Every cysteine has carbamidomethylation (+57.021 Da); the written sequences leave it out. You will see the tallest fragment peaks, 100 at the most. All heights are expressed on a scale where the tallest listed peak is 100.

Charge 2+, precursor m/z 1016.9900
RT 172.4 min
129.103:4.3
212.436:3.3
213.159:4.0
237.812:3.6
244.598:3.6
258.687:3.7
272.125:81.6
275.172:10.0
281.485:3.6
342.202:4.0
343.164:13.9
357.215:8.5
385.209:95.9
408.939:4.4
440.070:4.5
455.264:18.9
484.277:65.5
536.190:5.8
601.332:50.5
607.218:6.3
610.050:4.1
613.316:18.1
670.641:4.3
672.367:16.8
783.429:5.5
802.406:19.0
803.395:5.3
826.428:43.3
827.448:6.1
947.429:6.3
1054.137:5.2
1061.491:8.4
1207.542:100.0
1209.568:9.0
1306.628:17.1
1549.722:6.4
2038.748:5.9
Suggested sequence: (+43.01)-DLLVENVPYCDAPTQKQ
Posterior probability: 0.99
Next best: none found
Modifications: carbamylation on the N-terminus; Calculated mass: 2031.9572 Da; Mass error: +4.1 ppm; Explained intensity: 83%; Bond coverage: 10 of 16; Neutral mass: 2031.965 Da; Order not shown by the fragments: D1-L2, P8-Y9, C10-D11, P13-Q15, K16-Q17
Ions assigned: 213.159 internal-LV, 272.125 b2, 275.172 y2, 342.202 internal-LVE, 343.164 internal-VEN, 357.215 a3, 385.209 b3, 455.264 internal-PTQK, 484.277 b4, 601.332 y5, 607.218 internal-PYCDA, 613.316 b5, 672.367 y6, 826.428 b7, 947.429 y8, 1207.542 y10, 1306.628 y11

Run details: Sample organism: Homo sapiens. Sample conditions: strain: HEK293T; material: cells; method: Q Exactive, data-dependent MS/MS. Dissociation method: HCD.